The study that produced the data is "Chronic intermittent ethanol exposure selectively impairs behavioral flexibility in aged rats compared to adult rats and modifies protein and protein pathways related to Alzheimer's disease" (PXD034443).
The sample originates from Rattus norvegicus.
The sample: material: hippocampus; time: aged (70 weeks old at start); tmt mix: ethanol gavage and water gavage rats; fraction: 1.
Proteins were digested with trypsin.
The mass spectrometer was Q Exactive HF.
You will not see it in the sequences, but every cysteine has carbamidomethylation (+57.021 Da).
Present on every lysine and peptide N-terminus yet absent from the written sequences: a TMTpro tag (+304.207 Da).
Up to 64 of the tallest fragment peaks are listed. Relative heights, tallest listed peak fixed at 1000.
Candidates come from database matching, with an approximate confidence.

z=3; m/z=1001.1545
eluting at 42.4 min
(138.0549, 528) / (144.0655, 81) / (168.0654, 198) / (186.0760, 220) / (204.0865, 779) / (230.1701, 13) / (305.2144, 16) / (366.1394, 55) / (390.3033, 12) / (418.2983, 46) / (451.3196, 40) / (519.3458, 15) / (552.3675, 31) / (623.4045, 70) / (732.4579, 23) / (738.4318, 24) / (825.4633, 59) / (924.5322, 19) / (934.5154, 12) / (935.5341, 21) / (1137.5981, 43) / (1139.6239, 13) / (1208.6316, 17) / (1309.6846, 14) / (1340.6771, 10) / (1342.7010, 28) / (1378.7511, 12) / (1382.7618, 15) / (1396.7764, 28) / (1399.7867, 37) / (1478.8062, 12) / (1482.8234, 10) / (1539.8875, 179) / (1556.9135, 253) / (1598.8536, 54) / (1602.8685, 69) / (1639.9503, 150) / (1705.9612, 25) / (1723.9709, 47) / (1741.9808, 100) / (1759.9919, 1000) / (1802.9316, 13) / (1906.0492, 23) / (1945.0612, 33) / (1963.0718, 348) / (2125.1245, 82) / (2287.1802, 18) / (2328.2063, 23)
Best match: ITN[Glycan:HexNAc4Hex3Fuc1]VSDATK (confidence 90%)
Molecular formula: C111[13C]14H211N17[15N]4O61
Error: +0.4 ppm
Explained intensity: 81%
Bonds covered: 8 of 8
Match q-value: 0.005
Stretches of unproven order: none
Fragment assignments:
  451.3196 y1
  552.3675 y2
  623.4045 y3
  738.4318 y4
  825.4633 y5
  924.5322 y6
  1139.6239 y8
  418.2983 b1
  519.3458 b2
  732.4579 b4
  934.5154 b6
  390.3033 a1
  138.0549 HexNAc fragment oxonium
  144.0655 HexNAc fragment oxonium
  168.0654 HexNAc-2H2O oxonium
  186.0760 HexNAc-H2O oxonium
  204.0865 HexNAc oxonium
  366.1394 HexHexNAc oxonium
  1556.9135 Y0
  1759.9919 Y1
  1906.0492 Y1+Fuc
  1963.0718 Y2
  2125.1245 Y3
  2287.1802 Y4
  305.2144 cleaved tag